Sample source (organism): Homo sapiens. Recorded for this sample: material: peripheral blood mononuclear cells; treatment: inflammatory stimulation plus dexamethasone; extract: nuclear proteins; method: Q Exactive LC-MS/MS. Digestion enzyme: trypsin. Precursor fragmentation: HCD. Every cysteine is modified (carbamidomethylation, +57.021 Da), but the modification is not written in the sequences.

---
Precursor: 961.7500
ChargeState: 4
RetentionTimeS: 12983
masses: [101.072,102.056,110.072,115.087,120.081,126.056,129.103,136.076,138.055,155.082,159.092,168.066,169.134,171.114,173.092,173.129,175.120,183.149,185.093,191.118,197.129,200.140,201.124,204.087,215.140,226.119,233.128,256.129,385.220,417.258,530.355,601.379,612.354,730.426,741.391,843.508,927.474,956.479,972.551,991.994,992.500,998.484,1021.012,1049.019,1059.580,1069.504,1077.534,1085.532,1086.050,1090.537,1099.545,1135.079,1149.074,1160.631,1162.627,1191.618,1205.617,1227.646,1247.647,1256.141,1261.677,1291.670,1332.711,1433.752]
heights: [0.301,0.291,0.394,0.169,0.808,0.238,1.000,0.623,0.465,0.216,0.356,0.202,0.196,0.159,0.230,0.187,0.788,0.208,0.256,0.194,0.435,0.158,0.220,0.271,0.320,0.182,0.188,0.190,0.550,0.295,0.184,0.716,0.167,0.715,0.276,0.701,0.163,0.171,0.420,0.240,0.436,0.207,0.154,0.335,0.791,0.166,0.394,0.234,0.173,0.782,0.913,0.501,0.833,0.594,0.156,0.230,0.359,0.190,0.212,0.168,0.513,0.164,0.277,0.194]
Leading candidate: RLDQVEQELNELRETEGGTVLTATTSELEAINKR as its M+1 isotope, probability 90%
PTMs: none | Formula: C160H272N48O61 | Bond coverage: 20 of 33 | Order not fixed by the main ion series: R1-D3, Q4-V5, Q7-E8, L9-T15, A30-I31, N32-K33
What each peak is:
  175.12 y1
  417.26 y3
  601.38 y5
  730.43 y6
  843.51 y7
  972.55 y8
  1059.58 y9
  1160.63 y10
  1261.68 y11
  1332.71 y12
  1433.75 y13
  385.22 b3
  612.35 b5
  741.39 b6
  998.48 b8
  927.47 b15^2
  991.99 b16^2
  1049.02 b18^2
  1099.55 b19^2
  1149.07 b20^2
  1205.62 b21^2
  1256.14 b22^2
  1291.67 b23^2
  1090.54 b19-H2O^2
  155.08 TA-H2O internal
  173.09 TA internal
  173.13 TV-CO internal
  197.13 LT-H2O internal
  201.12 TV internal
  215.14 LT internal
  101.07 Imm-Q
  102.06 Imm-E
  992.50 b16^2 isotope